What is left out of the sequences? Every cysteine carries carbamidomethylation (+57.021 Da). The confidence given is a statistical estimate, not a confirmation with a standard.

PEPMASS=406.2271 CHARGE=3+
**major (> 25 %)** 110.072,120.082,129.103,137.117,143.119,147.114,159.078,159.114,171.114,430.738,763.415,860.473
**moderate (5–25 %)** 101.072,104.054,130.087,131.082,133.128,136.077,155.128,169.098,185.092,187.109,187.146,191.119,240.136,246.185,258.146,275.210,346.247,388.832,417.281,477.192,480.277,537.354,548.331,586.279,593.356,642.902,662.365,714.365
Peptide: VSAVPTNMAAKK
Chance of being right: 0.90
Formula: C52H93N15O16S
Bonds covered: 10 of 11
Protein match: Zinc finger RNA-binding protein (ZFR, Q96KR1)
Position in protein: 485-496
Residues the ladder does not order: V1-S2
Fragment ions: 430.738 = y8(2+) | 860.473 = y8 | 129.103 = y1-H2O | 159.078 = internal-SA | 159.114 = a2 | 147.114 = y1 | 763.415 = y7 | 171.114 = internal-AV | 143.119 = internal-AV-CO | 240.136 = b3-H2O | 662.365 = y6 | 258.146 = b3 | 417.281 = y4 | 169.098 = b2-H2O | 187.109 = b2 | 130.087 = y1-NH3 | 346.247 = y3 | 131.082 = internal-SA-CO | 480.277 = y9(2+) | 548.331 = y5 | 275.210 = y2 | 104.054 = M immonium

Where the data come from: Sampled organism(s): Homo sapiens. The sample: extract: whole proteome; method: triplex SILAC (light/medium/heavy), basic reversed-phase fractionation, Q Exactive; silac mix: light DMSO, medium lenalidomide 1 uM, heavy lenalidomide 10 uM; fraction: 23. Digest: trypsin. Peptide fragmentation: HCD.